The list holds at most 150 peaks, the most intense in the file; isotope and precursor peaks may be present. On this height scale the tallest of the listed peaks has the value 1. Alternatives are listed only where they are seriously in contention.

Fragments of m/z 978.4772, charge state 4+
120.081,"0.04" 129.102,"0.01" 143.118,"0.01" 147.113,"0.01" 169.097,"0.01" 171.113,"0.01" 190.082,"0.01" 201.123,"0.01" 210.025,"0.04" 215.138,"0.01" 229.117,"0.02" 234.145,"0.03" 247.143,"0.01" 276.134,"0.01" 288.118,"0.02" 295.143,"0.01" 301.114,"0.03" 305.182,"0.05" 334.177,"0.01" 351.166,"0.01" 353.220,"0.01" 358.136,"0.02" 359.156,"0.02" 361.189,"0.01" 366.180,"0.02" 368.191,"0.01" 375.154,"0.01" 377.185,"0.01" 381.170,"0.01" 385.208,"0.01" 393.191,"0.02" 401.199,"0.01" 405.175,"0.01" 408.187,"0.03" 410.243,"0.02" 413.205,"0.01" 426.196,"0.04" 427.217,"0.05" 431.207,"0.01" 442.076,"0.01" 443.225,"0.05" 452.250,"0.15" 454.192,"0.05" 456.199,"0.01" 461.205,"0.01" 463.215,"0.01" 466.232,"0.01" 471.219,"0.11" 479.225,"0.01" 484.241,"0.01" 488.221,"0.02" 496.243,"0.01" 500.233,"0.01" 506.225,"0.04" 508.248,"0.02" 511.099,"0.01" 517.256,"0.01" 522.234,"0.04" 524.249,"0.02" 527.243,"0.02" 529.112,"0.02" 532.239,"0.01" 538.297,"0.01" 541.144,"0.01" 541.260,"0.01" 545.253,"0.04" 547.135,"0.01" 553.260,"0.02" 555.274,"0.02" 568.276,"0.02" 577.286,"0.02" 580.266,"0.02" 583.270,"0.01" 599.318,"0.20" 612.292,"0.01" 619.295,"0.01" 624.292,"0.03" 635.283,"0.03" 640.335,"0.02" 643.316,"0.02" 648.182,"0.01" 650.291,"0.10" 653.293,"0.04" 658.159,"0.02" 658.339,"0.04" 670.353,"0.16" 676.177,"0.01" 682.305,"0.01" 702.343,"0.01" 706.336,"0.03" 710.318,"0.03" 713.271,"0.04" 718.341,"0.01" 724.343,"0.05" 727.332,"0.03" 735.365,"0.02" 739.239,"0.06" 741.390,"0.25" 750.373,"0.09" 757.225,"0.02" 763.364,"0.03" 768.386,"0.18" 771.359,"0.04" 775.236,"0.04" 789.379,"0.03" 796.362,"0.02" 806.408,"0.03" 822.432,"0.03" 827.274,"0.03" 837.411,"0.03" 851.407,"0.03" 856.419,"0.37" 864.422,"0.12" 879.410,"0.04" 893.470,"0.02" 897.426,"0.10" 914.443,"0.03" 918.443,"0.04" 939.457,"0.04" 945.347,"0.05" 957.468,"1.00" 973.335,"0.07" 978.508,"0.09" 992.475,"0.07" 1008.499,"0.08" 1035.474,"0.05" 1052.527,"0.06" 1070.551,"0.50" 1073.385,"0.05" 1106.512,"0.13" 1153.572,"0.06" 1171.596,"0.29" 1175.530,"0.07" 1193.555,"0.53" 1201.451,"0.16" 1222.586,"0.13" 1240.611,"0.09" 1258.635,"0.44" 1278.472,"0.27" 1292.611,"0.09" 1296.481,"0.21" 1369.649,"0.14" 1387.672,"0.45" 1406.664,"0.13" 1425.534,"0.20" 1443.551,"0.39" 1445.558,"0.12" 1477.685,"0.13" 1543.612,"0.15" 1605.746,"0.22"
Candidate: GISSEAISEAYSAFQQGVAPALQGAANVSNQTIQESMR, probability 0.90
Intensity explained: 19%
Bond coverage: 15 of 37
Observed mass: 3909.880 Da
Order not shown by the fragments: G1-I2, S3-A6, S8-Q23, G24-A25, S36-R38
Peak identities: 120.08: F immonium; 143.12: a2; 171.11: b2; 288.12: int(SEA); 393.19: y3; 401.20: int(SEAI); 456.20: b5-H2O; 488.22: y8-NH3++; 517.26: a6; 522.23: y4; 527.24: b6-H2O; 538.30: int(PALQGA); 545.25: b6; 640.34: b7-H2O; 650.29: y5; 658.34: b7; 763.36: y6; 864.42: y7; 992.48: y8; 1106.51: y9; 1175.53: y10-H2O; 1193.56: y10; 1240.61: y24-H2O++; 1292.61: y11; 1406.66: y12; 1477.69: y13; 1605.75: y15

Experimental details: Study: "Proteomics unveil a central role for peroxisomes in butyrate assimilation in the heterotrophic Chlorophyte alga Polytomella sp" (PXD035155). Material from Polytomella sp. SAG 198.80 was analysed. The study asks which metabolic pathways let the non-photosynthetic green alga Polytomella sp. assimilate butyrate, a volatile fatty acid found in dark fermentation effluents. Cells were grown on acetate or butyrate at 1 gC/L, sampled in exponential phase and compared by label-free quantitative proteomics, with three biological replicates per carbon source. Experimental condition: strain: SAG 198.80; material: cells; medium: HBP medium with butyrate (1 gC/L); time: exponential growth phase. The protease used was trypsin. Data acquired on Q Exactive HF.